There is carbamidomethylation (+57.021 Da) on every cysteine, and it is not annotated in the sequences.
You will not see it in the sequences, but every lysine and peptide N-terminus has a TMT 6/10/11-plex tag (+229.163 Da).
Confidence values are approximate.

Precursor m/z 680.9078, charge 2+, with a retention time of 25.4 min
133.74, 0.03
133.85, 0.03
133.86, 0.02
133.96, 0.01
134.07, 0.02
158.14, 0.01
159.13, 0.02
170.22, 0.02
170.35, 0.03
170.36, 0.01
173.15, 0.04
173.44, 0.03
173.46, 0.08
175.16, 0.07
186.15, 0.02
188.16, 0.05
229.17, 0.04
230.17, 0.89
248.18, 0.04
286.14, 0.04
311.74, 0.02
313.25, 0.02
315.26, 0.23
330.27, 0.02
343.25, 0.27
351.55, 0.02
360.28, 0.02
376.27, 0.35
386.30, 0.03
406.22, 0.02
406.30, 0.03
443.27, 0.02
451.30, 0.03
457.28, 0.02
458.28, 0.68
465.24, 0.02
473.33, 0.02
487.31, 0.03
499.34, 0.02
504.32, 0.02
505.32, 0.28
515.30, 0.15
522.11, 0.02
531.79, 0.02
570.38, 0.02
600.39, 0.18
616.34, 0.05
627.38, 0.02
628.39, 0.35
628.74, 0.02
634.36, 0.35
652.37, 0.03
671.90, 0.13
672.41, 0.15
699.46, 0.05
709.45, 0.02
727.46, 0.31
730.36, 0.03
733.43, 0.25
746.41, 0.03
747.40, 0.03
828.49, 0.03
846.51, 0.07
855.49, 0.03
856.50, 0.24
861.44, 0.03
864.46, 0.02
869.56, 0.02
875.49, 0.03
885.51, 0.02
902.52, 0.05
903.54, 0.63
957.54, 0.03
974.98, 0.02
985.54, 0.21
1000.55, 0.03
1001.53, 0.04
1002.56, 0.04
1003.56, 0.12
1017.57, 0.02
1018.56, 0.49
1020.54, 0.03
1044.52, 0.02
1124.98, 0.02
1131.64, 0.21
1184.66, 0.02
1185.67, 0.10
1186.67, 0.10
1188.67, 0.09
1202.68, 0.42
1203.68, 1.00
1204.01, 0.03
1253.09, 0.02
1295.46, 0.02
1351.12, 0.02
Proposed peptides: {"IDGLVEEK": 0.99}
Mass error: -0.4 ppm | Bonds covered: 7 of 7 | Neutral mass: 1359.801 Da
Fragment ions: {"y1": 376.27, "y2": 505.32, "y3": 634.36, "y4": 733.43, "y5": 846.51, "y6": 903.54, "y7": 1018.56, "b1": 343.25, "b2": 458.28, "b3": 515.30, "b4": 628.39, "b5": 727.46, "b6": 856.50, "b7": 985.54, "y3-H2O": 616.34, "y6-H2O^2+": 443.27, "y7-H2O": 1000.55, "y7-NH3": 1001.53, "b5-H2O": 709.45, "a1": 315.26, "a3": 487.31, "a4": 600.39, "a5": 699.46, "a7": 957.54, "parent-H2O^2+": 671.90, "int(DGL)": 286.14, "whole tag": 230.17, "parent-H2O^2+ iso1": 672.41}

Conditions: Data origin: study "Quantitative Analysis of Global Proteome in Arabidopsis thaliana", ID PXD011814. Taxonomy: Arabidopsis thaliana. Experimental condition: material: seedling. Peptides were produced with trypsin as the protease. Instrument used: Q Exactive. Fragmentation used: HCD.